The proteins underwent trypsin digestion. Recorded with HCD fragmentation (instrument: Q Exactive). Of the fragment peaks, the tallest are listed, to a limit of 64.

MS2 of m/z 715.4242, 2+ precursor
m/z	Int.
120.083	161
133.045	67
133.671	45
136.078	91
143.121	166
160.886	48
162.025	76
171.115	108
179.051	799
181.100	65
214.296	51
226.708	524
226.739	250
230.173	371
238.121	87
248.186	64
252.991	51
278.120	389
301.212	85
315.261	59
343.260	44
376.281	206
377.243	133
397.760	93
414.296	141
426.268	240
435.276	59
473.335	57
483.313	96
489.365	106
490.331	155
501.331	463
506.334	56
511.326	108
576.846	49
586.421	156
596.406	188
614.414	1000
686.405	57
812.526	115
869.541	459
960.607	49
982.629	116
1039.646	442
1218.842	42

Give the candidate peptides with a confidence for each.
1. [TMT6plex]-ALSLPTGLGIVC[Carbamidomethyl] [99%]

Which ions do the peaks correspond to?
133.045 -> C(cam) immonium | 143.121 -> internal-GL-28 | 171.115 -> internal-GL | 179.051 -> y_1 | 230.173 -> tag ion | 278.120 -> y_2 | 301.212 -> b_1 | 414.296 -> b_2 | 473.335 -> a_3 | 483.313 -> b_3-18 | 501.331 -> b_3 | 586.421 -> a_4 | 596.406 -> b_4-18 | 614.414 -> b_4 | 812.526 -> b_6 | 869.541 -> b_7 | 982.629 -> b_8 | 1039.646 -> b_9

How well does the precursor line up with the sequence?
Referenced to the computed m/z of 715.4179, the error is +8.8 ppm.

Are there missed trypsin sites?
Missed sites: 0.

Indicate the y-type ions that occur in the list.
y1 and y2.